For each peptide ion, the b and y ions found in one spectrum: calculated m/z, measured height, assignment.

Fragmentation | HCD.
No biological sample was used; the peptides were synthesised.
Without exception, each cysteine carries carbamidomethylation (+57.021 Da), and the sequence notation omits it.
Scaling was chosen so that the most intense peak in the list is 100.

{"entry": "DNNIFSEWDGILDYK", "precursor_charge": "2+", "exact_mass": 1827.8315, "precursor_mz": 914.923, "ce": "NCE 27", "Mz": [147.113, 230.077, 310.176, 344.120, 425.203, 457.204, 538.287, 604.273, 651.371, 686.825, 691.305, 708.393, 800.388, 820.347, 823.420, 1006.427, 1009.499, 1121.453, 1138.542, 1225.573, 1291.559, 1372.642, 1485.726, 1599.769], "rel": [3.7, 35.2, 14.4, 61.7, 13.2, 33.0, 19.9, 5.9, 1.6, 0.7, 1.9, 17.3, 0.5, 2.2, 14.6, 1.8, 26.7, 0.5, 15.9, 54.9, 1.6, 100.0, 8.5, 1.8], "annotation": ["y1", "b2", "y2", "b3", "y3", "b4", "y4", "b5", "y5", "y11^2+", "b6", "y6", "y13^2+", "b7", "y7", "b8", "y8", "b9", "y9", "y10", "b11", "y11", "y12", "y13"]}

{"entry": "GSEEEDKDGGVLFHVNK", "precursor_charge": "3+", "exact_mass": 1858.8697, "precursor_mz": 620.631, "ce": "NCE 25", "Mz": [145.061, 147.113, 261.156, 274.103, 322.679, 360.224, 379.221, 403.146, 497.283, 644.352, 664.852, 729.373, 750.834, 757.436, 793.894, 858.415, 1004.380, 1103.449], "rel": [40.2, 57.5, 18.6, 18.9, 32.3, 19.4, 64.5, 17.0, 44.3, 90.1, 42.4, 66.6, 26.1, 70.6, 83.1, 100.0, 55.0, 49.2], "annotation": ["b2", "y1", "y2", "b3", "y5^2+", "y3", "y6^2+", "b4", "y4", "y5", "y12^2+", "y13^2+", "b14^2+", "y6", "y14^2+", "y15^2+", "b10", "b11"]}

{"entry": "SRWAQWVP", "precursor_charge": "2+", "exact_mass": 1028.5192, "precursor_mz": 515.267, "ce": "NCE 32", "Mz": [116.071, 215.139, 244.140, 408.201, 457.735, 501.257, 629.315, 786.393, 815.395, 914.463], "rel": [100.0, 9.2, 2.9, 9.8, 2.3, 9.1, 62.2, 3.4, 95.9, 47.8], "annotation": ["y1", "y2", "b2", "b6^2+", "b7^2+", "b4", "b5", "y6", "b6", "b7"]}

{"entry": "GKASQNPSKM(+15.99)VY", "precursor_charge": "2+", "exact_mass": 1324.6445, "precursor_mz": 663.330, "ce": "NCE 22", "Mz": [182.081, 186.124, 281.150, 344.193, 428.185, 472.251, 523.258, 556.280, 572.793, 586.294, 643.312, 740.365, 770.379, 854.408, 898.474, 982.466, 1045.510, 1069.498, 1140.535], "rel": [1.1, 5.1, 4.3, 1.2, 5.0, 3.2, 11.3, 2.1, 100.0, 9.2, 1.1, 9.5, 1.9, 3.5, 12.6, 1.1, 2.7, 2.9, 6.3], "annotation": ["y1", "b2", "y2", "b4", "y3", "b5", "b10^2+", "y4", "b11^2+", "b6", "y5", "y6", "b8", "y7", "b9", "y8", "b10", "y9", "y10"]}

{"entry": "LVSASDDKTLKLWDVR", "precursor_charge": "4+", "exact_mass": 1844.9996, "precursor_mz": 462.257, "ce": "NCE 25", "Mz": [175.119, 213.160, 274.187, 288.150, 300.192, 344.206, 344.692, 371.229, 386.905, 389.214, 408.740, 425.247, 458.261, 463.589, 465.282, 486.605, 492.600, 515.806, 516.279, 545.290, 573.288, 575.294, 578.312, 579.853, 637.367, 688.378, 694.880, 729.404, 738.396, 773.915, 816.473, 817.431, 917.457, 929.557, 1030.604], "rel": [1.0, 14.9, 32.0, 0.4, 0.7, 0.1, 2.3, 0.1, 0.5, 2.7, 1.4, 5.1, 1.8, 0.4, 0.5, 0.7, 8.7, 2.0, 8.0, 100.0, 0.4, 7.1, 13.9, 2.1, 3.0, 5.2, 3.5, 1.1, 25.0, 5.7, 1.0, 4.5, 0.2, 0.3, 0.4], "annotation": ["y1", "b2", "y2", "y4^2+", "b3", "y8^3+", "y5^2+", "b4", "y9^3+", "y3", "y6^2+", "y10^3+", "b5", "y11^3+", "y7^2+", "b13^3+", "y12^3+", "y8^2+", "y13^3+", "y14^3+", "b6", "y4", "y15^3+", "y9^2+", "y10^2+", "y5", "y11^2+", "b13^2+", "y12^2+", "y13^2+", "y6", "y14^2+", "b9", "y7", "y8"]}

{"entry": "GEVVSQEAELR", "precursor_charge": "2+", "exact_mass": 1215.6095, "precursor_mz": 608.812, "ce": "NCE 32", "Mz": [175.119, 187.071, 286.140, 288.203, 385.208, 416.712, 417.246, 472.240, 488.283, 515.780, 600.299, 617.325, 745.384, 832.416, 931.484, 1030.553], "rel": [6.2, 42.2, 50.2, 12.3, 3.9, 1.4, 4.2, 1.3, 13.2, 0.4, 1.1, 17.7, 17.8, 100.0, 46.1, 8.3], "annotation": ["y1", "b2", "b3", "y2", "b4", "y7^2+", "y3", "b5", "y4", "y9^2+", "b6", "y5", "y6", "y7", "y8", "y9"]}

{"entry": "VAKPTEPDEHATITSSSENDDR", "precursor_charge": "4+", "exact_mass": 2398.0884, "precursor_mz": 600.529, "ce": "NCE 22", "Mz": [175.119, 260.112, 290.146, 324.633, 368.149, 405.173, 411.665, 455.181, 497.588, 519.216, 588.288, 648.258, 695.354, 735.290, 745.878, 789.394, 822.322, 832.910, 876.426, 909.354, 940.947], "rel": [5.3, 5.8, 12.3, 8.2, 45.9, 23.3, 26.9, 12.9, 8.0, 100.0, 9.6, 53.1, 38.5, 43.7, 37.9, 32.7, 19.1, 31.5, 17.5, 9.6, 7.7], "annotation": ["y1", "y4^2+", "y2", "y5^2+", "y6^2+", "y3", "y7^2+", "y8^2+", "b14^3+", "y4", "b11^2+", "y5", "b13^2+", "y6", "b14^2+", "b15^2+", "y7", "b16^2+", "b17^2+", "y8", "b18^2+"]}

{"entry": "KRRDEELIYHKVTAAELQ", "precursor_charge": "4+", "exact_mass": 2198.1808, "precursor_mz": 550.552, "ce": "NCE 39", "Mz": [147.076, 260.160, 278.669, 343.191, 407.712, 441.304, 447.574, 464.254, 490.272, 520.796, 523.295, 556.331, 556.978, 580.657, 602.328, 604.336, 647.350, 670.857, 685.374, 734.905, 784.439, 834.963, 870.481, 906.000, 927.501, 970.521, 1040.585, 1203.648, 1340.707], "rel": [48.1, 8.9, 29.1, 10.4, 18.9, 3.7, 5.1, 21.9, 31.5, 26.3, 24.4, 7.0, 13.0, 20.9, 45.8, 21.0, 10.5, 100.0, 6.2, 25.4, 5.6, 6.7, 7.8, 3.9, 5.5, 4.9, 4.4, 5.5, 2.5], "annotation": ["y1", "y2", "b4^2+", "b5^2+", "b6^2+", "b3", "b10^3+", "b7^2+", "b11^3+", "b8^2+", "b12^3+", "b4", "b13^3+", "b14^3+", "b9^2+", "b15^3+", "b16^3+", "b10^2+", "b5", "b11^2+", "b12^2+", "b13^2+", "b14^2+", "b15^2+", "b7", "b16^2+", "b8", "b9", "b10"]}

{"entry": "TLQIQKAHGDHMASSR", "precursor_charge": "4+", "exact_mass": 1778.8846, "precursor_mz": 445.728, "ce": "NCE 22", "Mz": [215.139, 230.111, 276.134, 343.198, 344.663, 349.183, 399.524, 410.551, 420.220, 430.688, 442.211, 477.910, 479.905, 499.217, 506.921, 522.592, 534.736, 551.261, 560.286, 615.323, 662.812], "rel": [18.9, 1.0, 4.3, 1.6, 3.2, 4.6, 1.1, 3.8, 13.9, 1.3, 6.3, 3.5, 27.1, 2.0, 1.2, 100.0, 4.8, 1.6, 13.1, 12.0, 1.6], "annotation": ["b2", "y6^3+", "y5^2+", "b3", "y6^2+", "y3", "y11^3+", "b11^3+", "y4", "y8^2+", "y12^3+", "b13^3+", "y13^3+", "y9^2+", "b14^3+", "y14^3+", "y10^2+", "y5", "y15^3+", "b11^2+", "y12^2+"]}

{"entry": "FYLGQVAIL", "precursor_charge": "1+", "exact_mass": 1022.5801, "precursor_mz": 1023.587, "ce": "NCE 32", "Mz": [245.186, 311.139, 415.292, 424.223, 481.245, 609.303, 708.372, 779.409, 892.493], "rel": [6.9, 100.0, 1.5, 32.8, 28.5, 39.2, 33.8, 30.5, 4.8], "annotation": ["y2", "b2", "y4", "b3", "b4", "b5", "b6", "b7", "b8"]}

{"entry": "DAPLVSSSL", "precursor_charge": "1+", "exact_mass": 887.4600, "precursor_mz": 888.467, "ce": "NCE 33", "Mz": [132.102, 187.071, 219.134, 284.124, 306.166, 393.198, 397.208, 492.266, 496.277, 583.309, 702.403, 757.373], "rel": [0.8, 4.2, 7.8, 100.0, 5.2, 4.6, 71.0, 6.3, 23.4, 4.7, 17.8, 1.1], "annotation": ["y1", "b2", "y2", "b3", "y3", "y4", "b4", "y5", "b5", "b6", "y7", "b8"]}

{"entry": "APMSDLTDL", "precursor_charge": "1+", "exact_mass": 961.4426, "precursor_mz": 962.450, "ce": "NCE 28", "Mz": [169.097, 300.138, 348.177, 387.170, 502.197, 615.281, 716.328, 831.355, 891.413], "rel": [25.3, 12.9, 11.3, 23.2, 100.0, 93.2, 54.2, 84.3, 32.8], "annotation": ["b2", "b3", "y3", "b4", "b5", "b6", "b7", "b8", "y8"]}

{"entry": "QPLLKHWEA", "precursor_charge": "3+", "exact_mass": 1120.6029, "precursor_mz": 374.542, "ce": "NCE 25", "Mz": [392.211, 448.753, 497.279, 516.785, 542.236, 670.331, 783.415], "rel": [100.0, 79.0, 30.2, 73.8, 25.5, 51.3, 30.5], "annotation": ["y6^2+", "y7^2+", "y8^2+", "b8^2+", "y4", "y5", "y6"]}

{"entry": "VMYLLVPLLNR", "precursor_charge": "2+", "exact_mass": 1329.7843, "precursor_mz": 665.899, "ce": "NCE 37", "Mz": [175.119, 231.116, 289.162, 306.695, 394.180, 402.246, 507.264, 515.330, 612.383, 620.348, 711.451, 824.535, 937.619, 1100.683, 1231.723], "rel": [9.4, 38.7, 2.4, 2.2, 24.1, 3.0, 7.6, 2.3, 100.0, 2.6, 51.4, 59.1, 28.5, 29.9, 1.2], "annotation": ["y1", "b2", "y2", "y5^2+", "b3", "y3", "b4", "y4", "y5", "b5", "y6", "y7", "y8", "y9", "y10"]}